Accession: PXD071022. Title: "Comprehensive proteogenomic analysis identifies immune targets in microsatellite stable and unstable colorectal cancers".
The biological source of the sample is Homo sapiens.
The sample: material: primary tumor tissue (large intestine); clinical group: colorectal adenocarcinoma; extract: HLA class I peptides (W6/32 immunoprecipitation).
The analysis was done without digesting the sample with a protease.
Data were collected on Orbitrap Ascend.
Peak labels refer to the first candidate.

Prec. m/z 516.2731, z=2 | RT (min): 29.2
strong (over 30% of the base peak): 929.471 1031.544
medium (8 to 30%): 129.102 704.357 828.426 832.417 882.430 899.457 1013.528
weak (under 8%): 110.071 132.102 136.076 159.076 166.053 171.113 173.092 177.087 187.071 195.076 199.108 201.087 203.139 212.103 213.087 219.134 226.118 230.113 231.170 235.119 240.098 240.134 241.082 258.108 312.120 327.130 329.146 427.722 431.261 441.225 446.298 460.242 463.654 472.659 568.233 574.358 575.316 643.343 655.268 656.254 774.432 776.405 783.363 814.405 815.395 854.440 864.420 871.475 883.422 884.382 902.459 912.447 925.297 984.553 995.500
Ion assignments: 132.102 = y1 +L | 231.170 = y2 +V | 446.298 = y4 +SK | 574.358 = y5 +Q | 774.432 = y7 +AE | 258.108 = b2 +QE | 329.146 = b3 +A | 240.098 = b2-H2O | 241.082 = b2-NH3 | 312.120 = b3-NH3 | 568.233 = b5-H2O | 655.268 = b6-H2O | 656.254 = b6-NH3 | 783.363 = b7-H2O | 882.430 = b8-H2O | 883.422 = b8-NH3 | 230.113 = a2 | 1031.544 = parent
First choice: QEAEQSKVL
Reliability: 99%
Mods: none
Backbone bonds with an ion: 6 of 8
From protein: E3 ubiquitin-protein ligase TRIM47 (TRIM47, Q96LD4)
Neutral mass: 1030.532 Da
Residues whose order the peaks leave open: Q1-E2, S6-K7